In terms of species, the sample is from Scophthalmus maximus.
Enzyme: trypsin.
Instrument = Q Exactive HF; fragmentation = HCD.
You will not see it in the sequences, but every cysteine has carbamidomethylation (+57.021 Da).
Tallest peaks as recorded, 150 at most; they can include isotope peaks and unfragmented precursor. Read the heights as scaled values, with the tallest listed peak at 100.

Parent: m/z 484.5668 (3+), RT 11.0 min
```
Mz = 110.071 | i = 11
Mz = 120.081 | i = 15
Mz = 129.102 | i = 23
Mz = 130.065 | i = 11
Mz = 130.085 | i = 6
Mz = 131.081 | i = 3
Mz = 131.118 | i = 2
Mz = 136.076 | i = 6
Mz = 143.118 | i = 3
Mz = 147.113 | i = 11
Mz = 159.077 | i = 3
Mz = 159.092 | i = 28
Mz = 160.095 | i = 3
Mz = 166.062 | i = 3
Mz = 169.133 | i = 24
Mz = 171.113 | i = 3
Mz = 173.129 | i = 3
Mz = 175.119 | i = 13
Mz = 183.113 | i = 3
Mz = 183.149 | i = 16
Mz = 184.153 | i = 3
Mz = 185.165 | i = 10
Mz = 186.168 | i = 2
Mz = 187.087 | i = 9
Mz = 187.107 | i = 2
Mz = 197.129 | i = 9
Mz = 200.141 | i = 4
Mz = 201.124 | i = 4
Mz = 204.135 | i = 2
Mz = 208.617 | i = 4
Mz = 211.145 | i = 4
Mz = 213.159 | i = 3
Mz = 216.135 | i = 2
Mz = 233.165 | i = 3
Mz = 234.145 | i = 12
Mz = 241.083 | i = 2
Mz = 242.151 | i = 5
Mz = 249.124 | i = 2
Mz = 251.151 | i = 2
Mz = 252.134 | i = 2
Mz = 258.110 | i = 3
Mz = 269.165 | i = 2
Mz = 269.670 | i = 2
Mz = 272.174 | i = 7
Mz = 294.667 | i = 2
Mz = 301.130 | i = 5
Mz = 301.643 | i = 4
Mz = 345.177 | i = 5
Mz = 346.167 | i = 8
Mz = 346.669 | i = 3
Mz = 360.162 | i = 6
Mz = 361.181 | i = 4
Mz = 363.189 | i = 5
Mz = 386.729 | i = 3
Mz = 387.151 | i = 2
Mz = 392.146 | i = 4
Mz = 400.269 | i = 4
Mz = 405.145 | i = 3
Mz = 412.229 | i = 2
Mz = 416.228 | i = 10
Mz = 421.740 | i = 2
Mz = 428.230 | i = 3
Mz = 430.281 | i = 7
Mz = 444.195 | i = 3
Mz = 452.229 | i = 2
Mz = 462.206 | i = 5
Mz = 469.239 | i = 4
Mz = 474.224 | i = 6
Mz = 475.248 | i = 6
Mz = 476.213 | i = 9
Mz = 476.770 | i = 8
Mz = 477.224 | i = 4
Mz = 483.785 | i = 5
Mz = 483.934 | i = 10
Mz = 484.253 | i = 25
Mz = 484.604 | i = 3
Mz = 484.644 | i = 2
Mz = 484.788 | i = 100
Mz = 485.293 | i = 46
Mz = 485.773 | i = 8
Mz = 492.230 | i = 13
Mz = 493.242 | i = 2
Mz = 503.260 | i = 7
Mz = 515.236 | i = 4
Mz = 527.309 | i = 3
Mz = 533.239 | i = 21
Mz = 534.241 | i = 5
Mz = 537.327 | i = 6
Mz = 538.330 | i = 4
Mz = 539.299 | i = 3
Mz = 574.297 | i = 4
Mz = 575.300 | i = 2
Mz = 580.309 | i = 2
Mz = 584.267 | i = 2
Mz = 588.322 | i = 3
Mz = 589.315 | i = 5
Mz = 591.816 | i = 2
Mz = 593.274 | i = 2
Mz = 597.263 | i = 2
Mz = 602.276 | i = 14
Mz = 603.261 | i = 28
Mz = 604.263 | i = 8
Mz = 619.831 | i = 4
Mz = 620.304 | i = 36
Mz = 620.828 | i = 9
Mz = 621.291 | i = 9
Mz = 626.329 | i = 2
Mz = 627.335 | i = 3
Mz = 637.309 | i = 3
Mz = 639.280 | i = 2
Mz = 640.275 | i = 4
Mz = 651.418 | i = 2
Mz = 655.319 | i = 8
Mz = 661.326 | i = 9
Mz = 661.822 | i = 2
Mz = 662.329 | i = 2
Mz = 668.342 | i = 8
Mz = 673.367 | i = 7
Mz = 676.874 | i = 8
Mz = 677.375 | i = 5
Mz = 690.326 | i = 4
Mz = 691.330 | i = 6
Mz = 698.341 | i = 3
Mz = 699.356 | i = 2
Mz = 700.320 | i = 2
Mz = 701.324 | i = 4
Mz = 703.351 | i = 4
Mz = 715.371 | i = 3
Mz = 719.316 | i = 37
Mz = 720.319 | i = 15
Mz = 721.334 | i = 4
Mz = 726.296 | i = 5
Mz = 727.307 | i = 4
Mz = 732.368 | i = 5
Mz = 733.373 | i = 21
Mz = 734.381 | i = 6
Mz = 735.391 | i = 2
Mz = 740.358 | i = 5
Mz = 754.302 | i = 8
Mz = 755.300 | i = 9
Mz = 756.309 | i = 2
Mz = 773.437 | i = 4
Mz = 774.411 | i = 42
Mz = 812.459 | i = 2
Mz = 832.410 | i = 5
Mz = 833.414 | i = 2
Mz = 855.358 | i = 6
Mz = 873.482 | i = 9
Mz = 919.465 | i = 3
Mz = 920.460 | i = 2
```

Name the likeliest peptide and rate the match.
#1 KGM[Oxidation]EAWIQEESK | 0.99

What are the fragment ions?
y1 147.11; y2 234.15; y3 363.19; y4 492.23; y6 733.37; y7 919.47; b4 462.21; b5 533.24; b6 719.32; b6++ 360.16; b7 832.41; y1-H2O 129.10; y1-NH3 130.09; y2-H2O 216.14; y3-H2O 345.18; y3-NH3 346.17; y4-H2O 474.22; y5-H2O 602.28; y5-NH3 603.26; y5-H2O++ 301.64; y6-H2O 715.37; b4-H2O 444.20; b5-CH4SO 469.24; b5-H2O 515.24; b6-CH4SO 655.32; internal QEE 387.15; internal GM[Oxidation]EA 405.15; internal WIQ 428.23; immonium W 159.09; immonium W isotope 160.10; b5 isotope 534.24; y5-NH3 isotope 604.26; b6 isotope 720.32; y6 isotope 734.38; y6 2nd isotope 735.39; b7 isotope 833.41

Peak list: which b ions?
b4, b5, b6 and b7.

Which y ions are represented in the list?
y1, y2, y3, y4, y6 and y7.

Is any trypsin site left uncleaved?
It contains 1, located after K1.